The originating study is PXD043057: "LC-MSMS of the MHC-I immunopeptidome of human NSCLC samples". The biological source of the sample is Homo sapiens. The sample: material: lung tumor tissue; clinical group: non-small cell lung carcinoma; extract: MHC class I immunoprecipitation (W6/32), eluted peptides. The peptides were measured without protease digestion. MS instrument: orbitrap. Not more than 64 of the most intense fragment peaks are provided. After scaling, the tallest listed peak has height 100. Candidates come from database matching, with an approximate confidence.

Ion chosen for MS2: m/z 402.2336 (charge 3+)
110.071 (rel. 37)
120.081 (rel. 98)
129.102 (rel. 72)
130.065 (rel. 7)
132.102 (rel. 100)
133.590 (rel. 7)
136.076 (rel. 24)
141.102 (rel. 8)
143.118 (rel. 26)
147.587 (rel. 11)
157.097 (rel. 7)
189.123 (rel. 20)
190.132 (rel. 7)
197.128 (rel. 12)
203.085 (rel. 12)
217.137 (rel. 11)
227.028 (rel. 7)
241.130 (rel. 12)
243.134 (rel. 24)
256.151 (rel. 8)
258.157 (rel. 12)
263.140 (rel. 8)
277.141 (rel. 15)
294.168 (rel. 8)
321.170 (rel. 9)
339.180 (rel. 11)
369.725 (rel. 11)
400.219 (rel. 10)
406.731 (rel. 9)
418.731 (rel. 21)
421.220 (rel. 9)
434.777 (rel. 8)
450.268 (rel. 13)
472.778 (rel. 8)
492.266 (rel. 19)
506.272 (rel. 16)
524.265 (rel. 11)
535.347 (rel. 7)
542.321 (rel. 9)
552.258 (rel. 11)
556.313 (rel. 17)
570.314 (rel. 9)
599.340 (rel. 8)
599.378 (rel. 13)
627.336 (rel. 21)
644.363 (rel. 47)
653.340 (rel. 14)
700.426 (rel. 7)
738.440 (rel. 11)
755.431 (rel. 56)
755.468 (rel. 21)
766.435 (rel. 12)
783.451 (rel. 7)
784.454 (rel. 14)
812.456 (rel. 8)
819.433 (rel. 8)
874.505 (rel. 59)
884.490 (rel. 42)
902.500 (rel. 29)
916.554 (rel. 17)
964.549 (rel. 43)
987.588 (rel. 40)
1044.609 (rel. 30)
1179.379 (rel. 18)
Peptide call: KRWKTMLEL
ID confidence: high
Modified residues: none; Matched intensity: 12%; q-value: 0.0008; Organism: Homo sapiens; Precursor neutral mass: 1203.679 Da; Order not shown by the fragments: K1-K4, M6-L7
Peak identities:
y1 132.10
y2-H2O 243.13
b7++ 472.78
b4 599.38
b5 700.43
Likely also present: HRIYGKFLGL (3+, m/z 401.90): y2 189.12, b2 294.17, b4 570.31, b5 627.34, b6 755.43, b7 902.50